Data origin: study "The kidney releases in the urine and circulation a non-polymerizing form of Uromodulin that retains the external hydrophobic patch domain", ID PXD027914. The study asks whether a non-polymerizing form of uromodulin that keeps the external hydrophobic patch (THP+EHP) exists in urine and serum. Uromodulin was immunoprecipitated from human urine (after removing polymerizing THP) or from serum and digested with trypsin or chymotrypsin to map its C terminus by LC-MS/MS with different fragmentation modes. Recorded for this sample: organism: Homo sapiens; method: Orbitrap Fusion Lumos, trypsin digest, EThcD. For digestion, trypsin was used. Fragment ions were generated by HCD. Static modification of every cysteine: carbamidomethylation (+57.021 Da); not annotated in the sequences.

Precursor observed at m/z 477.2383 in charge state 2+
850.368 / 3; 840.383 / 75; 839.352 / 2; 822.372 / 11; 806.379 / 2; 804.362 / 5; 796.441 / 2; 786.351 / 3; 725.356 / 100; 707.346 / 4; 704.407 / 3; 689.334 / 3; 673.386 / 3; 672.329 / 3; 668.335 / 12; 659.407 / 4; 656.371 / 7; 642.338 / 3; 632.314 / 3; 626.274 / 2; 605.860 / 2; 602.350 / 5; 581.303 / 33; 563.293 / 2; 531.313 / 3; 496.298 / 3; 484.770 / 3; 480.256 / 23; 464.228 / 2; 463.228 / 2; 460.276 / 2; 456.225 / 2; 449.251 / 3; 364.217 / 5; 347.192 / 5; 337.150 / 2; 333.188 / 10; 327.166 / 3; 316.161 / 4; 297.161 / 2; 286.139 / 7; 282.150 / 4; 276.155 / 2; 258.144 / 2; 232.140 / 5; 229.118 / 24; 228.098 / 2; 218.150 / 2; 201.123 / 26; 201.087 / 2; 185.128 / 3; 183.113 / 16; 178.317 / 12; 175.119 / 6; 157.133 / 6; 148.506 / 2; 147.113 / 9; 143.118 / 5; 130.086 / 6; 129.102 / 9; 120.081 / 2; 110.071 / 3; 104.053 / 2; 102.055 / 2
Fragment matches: 175.119 (y1) | 232.140 (y2) | 333.188 (y3) | 480.256 (y4) | 581.303 (y5) | 668.335 (y6) | 725.356 (y7) | 840.383 (y8) | 229.118 (b2) | 286.139 (b3) | 316.161 (y3-NH3) | 463.228 (y4-NH3) | 563.293 (y5-H2O) | 282.150 (y5-H2O++) | 707.346 (y7-H2O) | 822.372 (y8-H2O) | 201.123 (a2) | 258.144 (a3) | 120.081 (F immonium)
Rank 1: LDGSTFTGR
Confidence in the match: 0.99
Theoretical neutral mass: 952.4614 Da
Precursor mass error: +0.7 ppm
Backbone bonds with an ion: 8 of 8
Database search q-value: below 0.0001
Observed mass: 952.462 Da
Likely interfering peptide: MRKPELAAAIAEK [z=3] - 147.113 (y1) | 276.155 (y2) | 347.192 (y3) | 460.276 (y4) | 531.313 (y5) | 602.350 (y6) | 642.338 (b5) | 673.386 (y7)